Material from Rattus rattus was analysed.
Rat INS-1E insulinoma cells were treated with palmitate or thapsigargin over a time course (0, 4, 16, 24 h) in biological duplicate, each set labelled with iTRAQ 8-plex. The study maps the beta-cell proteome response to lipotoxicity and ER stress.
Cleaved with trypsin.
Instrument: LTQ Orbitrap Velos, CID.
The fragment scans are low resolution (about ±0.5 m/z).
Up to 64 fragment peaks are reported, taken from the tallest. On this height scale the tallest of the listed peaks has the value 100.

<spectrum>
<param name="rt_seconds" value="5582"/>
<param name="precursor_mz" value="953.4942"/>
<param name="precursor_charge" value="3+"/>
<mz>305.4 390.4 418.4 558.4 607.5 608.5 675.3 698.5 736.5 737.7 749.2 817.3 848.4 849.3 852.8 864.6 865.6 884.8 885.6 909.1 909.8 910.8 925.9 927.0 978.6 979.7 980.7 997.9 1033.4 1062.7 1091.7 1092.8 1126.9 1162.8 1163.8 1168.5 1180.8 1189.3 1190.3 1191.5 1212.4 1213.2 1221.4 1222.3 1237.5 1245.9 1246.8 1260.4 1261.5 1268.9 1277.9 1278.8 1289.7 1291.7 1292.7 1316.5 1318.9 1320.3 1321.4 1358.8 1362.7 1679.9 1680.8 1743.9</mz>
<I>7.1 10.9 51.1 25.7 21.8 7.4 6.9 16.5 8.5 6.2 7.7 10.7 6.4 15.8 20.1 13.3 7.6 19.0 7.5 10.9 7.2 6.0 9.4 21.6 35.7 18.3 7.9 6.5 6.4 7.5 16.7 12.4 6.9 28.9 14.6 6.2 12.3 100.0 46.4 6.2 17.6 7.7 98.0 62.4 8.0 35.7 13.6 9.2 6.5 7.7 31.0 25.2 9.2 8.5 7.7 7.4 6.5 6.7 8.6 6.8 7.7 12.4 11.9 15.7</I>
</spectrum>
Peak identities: 607.5 is y5+, 736.5 is y6+ +E, 864.6 is y7+ +Q, 978.6 is y8+ +N, 1091.7 is y9+ +L, 1162.8 is y10+ +A, 1291.7 is y11+ +E, 1362.7 is y12+ +A, 1743.9 is y15+ +FSM(+15.99), 1221.4 is y21++, 418.4 is b1+ +(+304.21)-L, 558.4 is b7++, 749.2 is b10++ +FSM(+15.99), 849.3 is b12++ +AE, 884.8 is b13++ +A, 1126.9 is b17++, 1212.4 is y21-H2O++, 1679.9 is b12-NH3+, 390.4 is a1+, 608.5 is y5+ isotope, 865.6 is y7+ isotope, 979.7 is y8+ isotope, 1092.8 is y9+ isotope, 1163.8 is y10+ isotope, 1292.7 is y11+ isotope, 1680.8 is b12-NH3+ isotope
Rank 1: (+304.21)-LPSERLDFSM(+15.99)AEALNQEFLATR
Probability correct: 0.99
Modifications: an iTRAQ 8-plex tag on the N-terminus and oxidation on M10
Share of listed intensity explained: 46%
Cleavages seen: 10 of 21
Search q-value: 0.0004